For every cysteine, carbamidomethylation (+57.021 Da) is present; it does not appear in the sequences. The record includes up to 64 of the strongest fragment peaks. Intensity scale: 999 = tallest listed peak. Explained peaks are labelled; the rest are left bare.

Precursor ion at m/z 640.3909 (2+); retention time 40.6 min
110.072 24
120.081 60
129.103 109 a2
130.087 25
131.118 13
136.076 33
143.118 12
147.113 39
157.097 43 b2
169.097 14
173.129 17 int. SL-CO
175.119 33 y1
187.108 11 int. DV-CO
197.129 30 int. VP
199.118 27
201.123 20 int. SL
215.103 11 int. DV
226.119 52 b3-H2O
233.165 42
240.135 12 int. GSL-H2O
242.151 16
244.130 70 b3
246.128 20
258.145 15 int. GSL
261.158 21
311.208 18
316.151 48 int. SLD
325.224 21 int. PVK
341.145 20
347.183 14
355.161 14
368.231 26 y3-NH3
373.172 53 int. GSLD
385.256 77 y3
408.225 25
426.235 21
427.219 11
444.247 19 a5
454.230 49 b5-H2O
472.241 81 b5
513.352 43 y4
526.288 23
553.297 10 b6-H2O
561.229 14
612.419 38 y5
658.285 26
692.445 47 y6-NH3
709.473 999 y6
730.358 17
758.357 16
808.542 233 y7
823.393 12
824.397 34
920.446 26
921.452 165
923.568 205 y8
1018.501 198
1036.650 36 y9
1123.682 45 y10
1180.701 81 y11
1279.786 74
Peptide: VGSLDVPVKPLR [99%]
Elemental formula: C58H102N16O16 | Bond coverage: 10 of 11 | Observed mass: 1278.767 Da | Stretches of unproven order: P10-L11

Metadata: The sample: organism: Treponema phagedenis; material: cell pellet. The peptides result from digestion with trypsin. Data were collected on Q Exactive.